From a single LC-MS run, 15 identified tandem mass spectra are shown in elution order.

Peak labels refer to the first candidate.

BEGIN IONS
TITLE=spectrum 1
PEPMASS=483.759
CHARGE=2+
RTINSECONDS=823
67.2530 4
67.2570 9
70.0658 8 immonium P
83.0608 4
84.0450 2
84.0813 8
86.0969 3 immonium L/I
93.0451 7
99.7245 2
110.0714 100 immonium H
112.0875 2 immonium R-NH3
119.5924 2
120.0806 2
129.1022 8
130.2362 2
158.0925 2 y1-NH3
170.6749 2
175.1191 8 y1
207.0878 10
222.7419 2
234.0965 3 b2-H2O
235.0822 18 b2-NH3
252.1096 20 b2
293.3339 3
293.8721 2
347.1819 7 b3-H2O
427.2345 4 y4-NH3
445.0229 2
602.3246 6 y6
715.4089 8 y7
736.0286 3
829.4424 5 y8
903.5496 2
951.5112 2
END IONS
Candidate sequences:
1. HNLGTPATR	firm, 99%

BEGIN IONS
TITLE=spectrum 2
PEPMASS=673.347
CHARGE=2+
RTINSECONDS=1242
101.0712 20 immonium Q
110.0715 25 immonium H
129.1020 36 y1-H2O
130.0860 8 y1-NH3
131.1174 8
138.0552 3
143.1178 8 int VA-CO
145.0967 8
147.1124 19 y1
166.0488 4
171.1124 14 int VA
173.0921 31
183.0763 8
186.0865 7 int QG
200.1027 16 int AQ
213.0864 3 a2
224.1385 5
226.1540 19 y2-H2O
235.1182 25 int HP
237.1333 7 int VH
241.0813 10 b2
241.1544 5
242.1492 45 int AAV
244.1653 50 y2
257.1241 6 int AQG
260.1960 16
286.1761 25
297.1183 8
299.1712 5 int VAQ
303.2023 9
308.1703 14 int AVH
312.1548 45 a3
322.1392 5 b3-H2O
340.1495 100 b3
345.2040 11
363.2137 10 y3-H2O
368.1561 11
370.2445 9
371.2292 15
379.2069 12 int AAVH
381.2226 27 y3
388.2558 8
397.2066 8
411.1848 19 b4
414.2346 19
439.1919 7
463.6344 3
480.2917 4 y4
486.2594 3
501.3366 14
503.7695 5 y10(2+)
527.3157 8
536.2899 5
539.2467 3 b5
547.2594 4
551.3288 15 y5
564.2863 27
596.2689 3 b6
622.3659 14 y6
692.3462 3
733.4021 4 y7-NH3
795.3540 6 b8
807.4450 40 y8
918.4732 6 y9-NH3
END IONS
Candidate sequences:
1. (pyro)-QEVAQGQAAVHPK	firm, 99%

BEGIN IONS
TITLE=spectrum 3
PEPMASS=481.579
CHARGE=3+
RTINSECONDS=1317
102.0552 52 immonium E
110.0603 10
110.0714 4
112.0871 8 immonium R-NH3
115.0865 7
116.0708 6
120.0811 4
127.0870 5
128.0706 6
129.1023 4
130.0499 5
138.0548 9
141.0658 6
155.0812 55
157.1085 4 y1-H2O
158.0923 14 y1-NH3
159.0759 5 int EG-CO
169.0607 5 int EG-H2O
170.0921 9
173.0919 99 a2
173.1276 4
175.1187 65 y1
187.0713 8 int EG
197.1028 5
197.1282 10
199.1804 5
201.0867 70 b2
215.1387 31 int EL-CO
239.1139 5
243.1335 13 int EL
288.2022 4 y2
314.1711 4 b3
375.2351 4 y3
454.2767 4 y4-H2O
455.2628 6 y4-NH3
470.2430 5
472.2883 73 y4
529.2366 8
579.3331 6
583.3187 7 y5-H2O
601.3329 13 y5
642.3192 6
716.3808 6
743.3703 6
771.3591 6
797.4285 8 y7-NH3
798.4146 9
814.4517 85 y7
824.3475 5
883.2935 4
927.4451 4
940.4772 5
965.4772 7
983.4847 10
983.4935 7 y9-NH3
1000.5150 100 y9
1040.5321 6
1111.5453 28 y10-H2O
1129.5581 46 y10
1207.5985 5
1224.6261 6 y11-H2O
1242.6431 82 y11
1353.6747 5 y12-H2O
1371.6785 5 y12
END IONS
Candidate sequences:
1. AELEGEGREPSIR	firm, 99%

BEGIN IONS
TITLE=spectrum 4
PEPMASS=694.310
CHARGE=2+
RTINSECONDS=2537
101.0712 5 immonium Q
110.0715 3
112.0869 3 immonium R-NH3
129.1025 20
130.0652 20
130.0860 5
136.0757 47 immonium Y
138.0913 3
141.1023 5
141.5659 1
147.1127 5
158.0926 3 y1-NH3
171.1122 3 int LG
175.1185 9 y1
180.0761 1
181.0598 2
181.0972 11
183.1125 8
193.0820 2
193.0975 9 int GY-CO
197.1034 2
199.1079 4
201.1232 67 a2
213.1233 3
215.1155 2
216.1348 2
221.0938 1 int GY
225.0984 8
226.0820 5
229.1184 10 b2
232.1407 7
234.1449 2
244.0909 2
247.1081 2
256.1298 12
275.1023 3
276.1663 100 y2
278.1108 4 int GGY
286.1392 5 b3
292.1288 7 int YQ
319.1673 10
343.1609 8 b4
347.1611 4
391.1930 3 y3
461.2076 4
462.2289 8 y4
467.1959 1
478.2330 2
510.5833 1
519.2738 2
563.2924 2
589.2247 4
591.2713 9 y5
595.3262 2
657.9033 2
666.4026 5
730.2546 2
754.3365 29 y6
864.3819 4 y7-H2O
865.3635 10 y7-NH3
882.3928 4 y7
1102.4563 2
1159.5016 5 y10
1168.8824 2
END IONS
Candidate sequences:
1. DLGGYQYEADTR	firm, 99%

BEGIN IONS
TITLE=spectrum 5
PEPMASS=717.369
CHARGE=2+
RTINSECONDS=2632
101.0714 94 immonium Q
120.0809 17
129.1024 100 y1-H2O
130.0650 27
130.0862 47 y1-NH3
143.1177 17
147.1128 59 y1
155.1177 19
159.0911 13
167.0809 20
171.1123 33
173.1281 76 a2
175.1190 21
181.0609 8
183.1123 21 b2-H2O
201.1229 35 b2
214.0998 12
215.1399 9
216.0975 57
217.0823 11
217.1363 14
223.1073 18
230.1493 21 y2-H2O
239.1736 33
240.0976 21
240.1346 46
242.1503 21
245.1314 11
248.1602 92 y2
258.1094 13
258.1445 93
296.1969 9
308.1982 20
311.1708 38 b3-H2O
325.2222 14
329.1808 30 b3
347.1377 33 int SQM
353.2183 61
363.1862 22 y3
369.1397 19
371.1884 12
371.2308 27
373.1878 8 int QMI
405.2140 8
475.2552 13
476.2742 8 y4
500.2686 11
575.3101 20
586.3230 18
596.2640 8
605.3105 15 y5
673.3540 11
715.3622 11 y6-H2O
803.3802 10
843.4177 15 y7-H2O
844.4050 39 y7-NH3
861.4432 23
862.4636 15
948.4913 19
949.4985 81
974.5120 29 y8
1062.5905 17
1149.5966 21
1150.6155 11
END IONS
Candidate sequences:
1. ISQMIQQEIDTK	firm, 99%

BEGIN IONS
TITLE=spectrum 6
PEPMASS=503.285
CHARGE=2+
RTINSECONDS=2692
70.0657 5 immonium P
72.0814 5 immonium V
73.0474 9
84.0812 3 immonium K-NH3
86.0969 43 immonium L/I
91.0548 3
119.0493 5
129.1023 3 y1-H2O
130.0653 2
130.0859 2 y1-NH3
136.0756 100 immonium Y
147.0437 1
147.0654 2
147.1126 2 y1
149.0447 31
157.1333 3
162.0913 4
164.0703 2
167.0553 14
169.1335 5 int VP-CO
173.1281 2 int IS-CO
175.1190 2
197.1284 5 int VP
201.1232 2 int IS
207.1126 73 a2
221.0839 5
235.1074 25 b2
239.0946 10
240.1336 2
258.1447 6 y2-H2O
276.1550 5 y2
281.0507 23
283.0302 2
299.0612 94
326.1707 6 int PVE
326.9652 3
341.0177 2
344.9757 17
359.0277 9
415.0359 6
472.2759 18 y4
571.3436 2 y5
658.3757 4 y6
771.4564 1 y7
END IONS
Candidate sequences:
1. YAISVPVEK	firm, 99%

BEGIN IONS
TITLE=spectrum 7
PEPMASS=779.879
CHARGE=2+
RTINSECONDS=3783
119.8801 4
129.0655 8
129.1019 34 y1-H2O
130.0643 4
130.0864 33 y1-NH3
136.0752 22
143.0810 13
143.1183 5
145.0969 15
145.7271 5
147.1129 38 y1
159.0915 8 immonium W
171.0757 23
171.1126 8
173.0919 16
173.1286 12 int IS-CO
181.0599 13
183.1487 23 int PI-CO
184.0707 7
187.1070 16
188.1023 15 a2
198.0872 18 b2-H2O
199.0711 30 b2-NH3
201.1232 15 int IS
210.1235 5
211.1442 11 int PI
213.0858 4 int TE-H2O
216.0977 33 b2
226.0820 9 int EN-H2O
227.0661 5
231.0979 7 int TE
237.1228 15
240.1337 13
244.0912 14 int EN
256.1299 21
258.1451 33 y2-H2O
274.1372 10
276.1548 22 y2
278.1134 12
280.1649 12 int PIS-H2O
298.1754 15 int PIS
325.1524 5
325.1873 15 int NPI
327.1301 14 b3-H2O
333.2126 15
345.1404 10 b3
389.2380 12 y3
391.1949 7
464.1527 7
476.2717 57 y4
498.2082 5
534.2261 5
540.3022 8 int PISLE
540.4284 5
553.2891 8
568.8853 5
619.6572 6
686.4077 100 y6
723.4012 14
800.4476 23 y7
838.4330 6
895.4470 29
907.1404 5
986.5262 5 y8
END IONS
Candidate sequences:
1. NTENNWNPISLEK	firm, 99%

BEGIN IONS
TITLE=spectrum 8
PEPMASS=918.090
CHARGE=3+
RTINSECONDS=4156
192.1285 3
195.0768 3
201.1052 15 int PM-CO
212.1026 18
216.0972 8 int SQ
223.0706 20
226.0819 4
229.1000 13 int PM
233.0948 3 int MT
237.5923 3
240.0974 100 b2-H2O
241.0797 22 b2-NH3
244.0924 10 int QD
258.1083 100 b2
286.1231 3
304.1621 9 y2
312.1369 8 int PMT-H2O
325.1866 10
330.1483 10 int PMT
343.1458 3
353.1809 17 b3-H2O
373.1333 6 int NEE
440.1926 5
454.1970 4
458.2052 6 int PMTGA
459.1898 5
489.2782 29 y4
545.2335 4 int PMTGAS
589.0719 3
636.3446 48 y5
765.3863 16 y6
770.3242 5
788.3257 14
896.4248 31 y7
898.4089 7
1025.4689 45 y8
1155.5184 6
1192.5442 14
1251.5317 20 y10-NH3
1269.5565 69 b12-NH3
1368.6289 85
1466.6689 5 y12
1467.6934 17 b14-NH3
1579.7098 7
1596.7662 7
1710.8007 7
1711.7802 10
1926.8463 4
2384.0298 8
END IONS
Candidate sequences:
1. EQIPMTGASQDQVVNEEMEFGKER	good, 90%

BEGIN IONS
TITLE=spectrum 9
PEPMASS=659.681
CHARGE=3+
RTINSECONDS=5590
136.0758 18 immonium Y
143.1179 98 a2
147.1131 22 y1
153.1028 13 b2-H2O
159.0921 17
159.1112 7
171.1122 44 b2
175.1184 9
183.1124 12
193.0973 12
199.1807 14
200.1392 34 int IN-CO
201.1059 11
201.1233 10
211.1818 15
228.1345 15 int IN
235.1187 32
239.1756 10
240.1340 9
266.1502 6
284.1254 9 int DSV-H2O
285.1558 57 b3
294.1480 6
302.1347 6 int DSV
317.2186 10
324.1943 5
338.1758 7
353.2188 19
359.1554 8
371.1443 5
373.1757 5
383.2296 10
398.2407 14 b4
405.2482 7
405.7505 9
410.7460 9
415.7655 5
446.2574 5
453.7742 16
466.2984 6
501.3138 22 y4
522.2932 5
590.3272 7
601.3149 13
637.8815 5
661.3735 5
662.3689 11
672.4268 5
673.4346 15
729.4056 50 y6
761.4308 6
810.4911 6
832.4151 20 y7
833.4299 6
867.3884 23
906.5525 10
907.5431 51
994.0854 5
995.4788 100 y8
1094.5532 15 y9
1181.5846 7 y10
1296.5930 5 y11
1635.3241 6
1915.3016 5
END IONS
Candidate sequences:
1. GINLLGIDSVYCPMPTRK	firm, 99%

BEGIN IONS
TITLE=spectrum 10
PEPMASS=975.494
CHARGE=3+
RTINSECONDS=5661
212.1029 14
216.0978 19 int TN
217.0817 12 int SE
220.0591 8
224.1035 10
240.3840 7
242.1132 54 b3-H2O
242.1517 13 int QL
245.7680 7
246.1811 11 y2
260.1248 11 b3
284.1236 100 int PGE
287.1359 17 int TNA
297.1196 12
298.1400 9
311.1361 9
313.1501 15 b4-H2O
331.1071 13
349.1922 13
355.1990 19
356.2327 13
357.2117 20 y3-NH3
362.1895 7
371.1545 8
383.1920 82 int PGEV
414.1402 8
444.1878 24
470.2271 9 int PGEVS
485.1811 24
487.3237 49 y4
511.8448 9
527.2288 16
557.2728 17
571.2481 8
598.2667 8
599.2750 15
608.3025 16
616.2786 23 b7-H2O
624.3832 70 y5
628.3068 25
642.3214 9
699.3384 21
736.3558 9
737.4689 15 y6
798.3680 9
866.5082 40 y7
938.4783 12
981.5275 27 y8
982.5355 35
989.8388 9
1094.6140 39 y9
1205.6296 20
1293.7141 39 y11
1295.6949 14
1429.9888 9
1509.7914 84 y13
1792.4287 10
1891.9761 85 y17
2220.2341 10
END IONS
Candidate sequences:
1. TASASCLLTNAPGEVSEAQLDELHLQVK	good, 90%

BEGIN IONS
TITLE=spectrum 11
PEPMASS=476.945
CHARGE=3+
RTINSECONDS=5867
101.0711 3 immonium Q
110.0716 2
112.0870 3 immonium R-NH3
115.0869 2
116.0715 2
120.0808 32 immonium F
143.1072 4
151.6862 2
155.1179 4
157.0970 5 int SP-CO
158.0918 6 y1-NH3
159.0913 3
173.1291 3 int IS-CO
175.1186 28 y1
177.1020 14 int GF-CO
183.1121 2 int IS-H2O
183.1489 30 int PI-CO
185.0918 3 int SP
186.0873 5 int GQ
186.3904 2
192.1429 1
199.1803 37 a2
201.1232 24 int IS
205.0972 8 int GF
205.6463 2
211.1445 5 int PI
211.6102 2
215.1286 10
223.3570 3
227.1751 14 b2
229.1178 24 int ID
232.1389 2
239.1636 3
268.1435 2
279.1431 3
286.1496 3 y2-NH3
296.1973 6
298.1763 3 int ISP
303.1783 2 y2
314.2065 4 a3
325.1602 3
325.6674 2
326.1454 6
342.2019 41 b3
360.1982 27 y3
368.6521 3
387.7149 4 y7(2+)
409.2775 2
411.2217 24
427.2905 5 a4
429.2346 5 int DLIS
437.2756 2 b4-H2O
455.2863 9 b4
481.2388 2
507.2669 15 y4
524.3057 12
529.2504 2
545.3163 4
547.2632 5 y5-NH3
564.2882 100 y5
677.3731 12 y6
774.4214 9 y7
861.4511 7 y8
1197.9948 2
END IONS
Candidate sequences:
1. IIDLISPIGFGQR	firm, 99%

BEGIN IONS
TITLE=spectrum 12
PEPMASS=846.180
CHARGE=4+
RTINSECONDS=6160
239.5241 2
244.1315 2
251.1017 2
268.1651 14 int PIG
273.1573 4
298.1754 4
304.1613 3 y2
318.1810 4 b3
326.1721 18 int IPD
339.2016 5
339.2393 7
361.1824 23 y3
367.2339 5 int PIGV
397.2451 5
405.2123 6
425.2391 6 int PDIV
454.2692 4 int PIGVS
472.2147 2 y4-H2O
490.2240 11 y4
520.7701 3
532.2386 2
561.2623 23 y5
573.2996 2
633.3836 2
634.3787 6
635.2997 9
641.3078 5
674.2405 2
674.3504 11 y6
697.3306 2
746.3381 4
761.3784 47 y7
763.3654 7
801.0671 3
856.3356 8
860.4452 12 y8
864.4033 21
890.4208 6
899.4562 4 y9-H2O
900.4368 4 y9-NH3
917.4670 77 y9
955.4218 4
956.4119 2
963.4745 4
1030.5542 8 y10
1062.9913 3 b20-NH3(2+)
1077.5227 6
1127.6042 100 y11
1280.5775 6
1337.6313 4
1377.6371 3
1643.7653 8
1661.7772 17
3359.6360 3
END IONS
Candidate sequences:
1. GFIPDIVTDQTSAHDPLNGYLPIGVSLAEGER	good, 90%

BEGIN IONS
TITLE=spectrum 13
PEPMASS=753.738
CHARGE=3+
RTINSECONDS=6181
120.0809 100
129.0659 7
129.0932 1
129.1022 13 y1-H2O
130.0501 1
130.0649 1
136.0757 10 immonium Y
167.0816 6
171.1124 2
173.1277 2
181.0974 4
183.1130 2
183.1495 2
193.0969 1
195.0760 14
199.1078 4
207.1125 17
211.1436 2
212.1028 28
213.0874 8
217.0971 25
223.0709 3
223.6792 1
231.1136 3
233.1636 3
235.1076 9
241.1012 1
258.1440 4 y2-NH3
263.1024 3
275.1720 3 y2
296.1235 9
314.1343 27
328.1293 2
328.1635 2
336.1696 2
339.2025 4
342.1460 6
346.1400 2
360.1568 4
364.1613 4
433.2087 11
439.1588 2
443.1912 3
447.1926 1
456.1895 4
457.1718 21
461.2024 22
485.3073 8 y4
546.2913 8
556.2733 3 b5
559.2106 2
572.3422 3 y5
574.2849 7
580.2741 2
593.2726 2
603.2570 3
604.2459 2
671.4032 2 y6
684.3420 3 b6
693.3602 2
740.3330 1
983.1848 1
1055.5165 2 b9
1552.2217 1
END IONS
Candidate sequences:
1. RDGLNQIEEYVASIVSPIQK	good, 90%

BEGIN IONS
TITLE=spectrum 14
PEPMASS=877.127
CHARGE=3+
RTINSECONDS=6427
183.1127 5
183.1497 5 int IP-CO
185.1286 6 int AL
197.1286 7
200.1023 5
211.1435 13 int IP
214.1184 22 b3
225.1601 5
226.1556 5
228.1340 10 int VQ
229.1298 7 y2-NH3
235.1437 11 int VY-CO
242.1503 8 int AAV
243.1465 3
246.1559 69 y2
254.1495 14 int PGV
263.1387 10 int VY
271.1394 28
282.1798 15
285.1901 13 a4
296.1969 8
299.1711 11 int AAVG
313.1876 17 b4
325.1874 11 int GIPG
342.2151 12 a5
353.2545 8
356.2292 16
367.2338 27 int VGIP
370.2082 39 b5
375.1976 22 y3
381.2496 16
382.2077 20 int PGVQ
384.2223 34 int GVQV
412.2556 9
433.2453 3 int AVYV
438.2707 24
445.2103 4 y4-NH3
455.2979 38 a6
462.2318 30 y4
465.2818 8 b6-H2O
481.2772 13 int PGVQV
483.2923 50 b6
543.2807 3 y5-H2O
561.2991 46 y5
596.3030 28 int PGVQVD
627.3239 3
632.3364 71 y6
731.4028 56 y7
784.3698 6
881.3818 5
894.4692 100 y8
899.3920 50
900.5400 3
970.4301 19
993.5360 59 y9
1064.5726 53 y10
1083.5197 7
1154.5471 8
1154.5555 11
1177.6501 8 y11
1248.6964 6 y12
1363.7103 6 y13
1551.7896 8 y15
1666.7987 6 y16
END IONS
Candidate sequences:
1. AAAVGIPGVQVDGMDALAVYVAVSEAR	firm, 99%

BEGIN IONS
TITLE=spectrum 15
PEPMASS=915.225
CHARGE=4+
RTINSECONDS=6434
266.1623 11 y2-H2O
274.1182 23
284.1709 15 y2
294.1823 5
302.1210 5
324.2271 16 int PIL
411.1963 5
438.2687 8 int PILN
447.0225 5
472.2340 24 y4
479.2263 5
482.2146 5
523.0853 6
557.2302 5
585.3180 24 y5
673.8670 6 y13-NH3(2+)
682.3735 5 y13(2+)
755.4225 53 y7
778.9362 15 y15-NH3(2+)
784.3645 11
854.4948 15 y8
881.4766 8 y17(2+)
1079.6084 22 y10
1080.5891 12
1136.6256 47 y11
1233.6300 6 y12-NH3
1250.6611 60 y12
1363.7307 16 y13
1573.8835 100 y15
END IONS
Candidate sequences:
1. DLQGGTFTITNGGVFGSLMSTPILNGPQVGILGMHK	good, 90%

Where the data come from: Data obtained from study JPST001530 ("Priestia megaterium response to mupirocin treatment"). Organism: Priestia megaterium NBRC 15308 = ATCC 14581. Experimental condition: strain: NBRC 15308 (ATCC 14581). Peptides were generated by digestion with trypsin. Instrument | Q Exactive.